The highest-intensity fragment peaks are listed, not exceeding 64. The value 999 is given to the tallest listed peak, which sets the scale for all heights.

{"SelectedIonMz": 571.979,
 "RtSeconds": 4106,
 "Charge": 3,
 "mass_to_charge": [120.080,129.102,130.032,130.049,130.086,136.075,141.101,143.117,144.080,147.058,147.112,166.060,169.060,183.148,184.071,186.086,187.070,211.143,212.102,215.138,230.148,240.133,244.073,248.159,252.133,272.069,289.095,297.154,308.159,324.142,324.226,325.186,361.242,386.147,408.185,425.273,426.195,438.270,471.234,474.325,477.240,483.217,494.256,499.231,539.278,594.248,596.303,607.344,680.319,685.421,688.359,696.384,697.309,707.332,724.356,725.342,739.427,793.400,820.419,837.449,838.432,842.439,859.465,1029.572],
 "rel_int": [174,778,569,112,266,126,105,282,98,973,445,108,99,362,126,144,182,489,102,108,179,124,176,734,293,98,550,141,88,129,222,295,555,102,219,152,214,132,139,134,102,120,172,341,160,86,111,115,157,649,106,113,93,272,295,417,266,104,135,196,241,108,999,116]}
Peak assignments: [(147.11, "y1+ +K"), (248.16, "y2+ +T"), (361.24, "y3+ +I"), (474.33, "y4+ +I"), (685.42, "y6+ +NP"), (859.47, "y7+ +C[Propionamide]"), (1029.57, "y9+ +GI"), (186.09, "b1+ +[Carbamidomethyl]-Q"), (129.10, "y1-H2O+"), (130.09, "y1-NH3+"), (230.15, "y2-H2O+"), (842.44, "y7-NH3+"), (297.15, "b2-NH3+"), (426.20, "b3-NH3+"), (539.28, "b4-NH3+"), (724.36, "b6-H2O+"), (725.34, "b6-NH3+"), (837.45, "b7-H2O+"), (838.43, "b7-NH3+"), (324.23, "internal PII"), (325.19, "internal NPI"), (386.15, "internal C[Propionamide]NP"), (425.27, "internal PIIT"), (438.27, "internal NPII"), (499.23, "internal IC[Propionamide]NP")]
Peptide candidates:
* [Carbamidomethyl]-QKELEGIC[Propionamide]NPIITK - very weak

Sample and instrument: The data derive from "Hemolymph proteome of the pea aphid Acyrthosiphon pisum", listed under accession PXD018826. The sample originates from Acyrthosiphon pisum. The sample: strain: LL01; material: hemolymph; extract: hemolymph supernatant, 2D gel spot, trypsin digest; fraction: 2D gel spot 7. Protein cleavage by trypsin. For these measurements the instrument was Q Exactive.